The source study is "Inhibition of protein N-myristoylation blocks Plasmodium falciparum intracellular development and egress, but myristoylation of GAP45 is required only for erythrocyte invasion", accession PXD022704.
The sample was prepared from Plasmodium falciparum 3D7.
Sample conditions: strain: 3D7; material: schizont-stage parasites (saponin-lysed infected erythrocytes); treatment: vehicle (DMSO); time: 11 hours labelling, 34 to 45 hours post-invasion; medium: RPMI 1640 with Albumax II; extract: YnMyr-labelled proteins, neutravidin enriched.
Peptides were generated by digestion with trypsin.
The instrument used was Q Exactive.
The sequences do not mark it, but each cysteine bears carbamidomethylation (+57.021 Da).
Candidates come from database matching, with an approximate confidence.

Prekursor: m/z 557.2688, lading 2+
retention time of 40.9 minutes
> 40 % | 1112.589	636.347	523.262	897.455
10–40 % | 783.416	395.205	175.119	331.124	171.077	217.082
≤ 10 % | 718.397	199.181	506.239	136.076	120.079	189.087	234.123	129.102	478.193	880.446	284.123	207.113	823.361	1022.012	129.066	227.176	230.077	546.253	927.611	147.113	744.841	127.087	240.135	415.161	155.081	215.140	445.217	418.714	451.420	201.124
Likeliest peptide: TDNFIQGYR
Probability: 99%
Runners-up: nothing close
Bonds covered: 6 of 8
Source protein: ER membrane protein complex subunit 1 (PF3D7_0811200, Q8IAU7)
Protein positions: 825-833
Taxon: Plasmodium falciparum
Order not shown by the fragments: T1-D2, G7-Y8
Peak annotations: 636.347 y5 | 523.262 y4 | 897.455 y7 | 783.416 y6 | 395.205 y3 | 175.119 y1 | 331.124 b3 | 217.082 b2 | 506.239 y4-NH3 | 136.076 Y immonium | 120.079 F immonium | 189.087 a2 | 478.193 b4 | 230.077 DN internal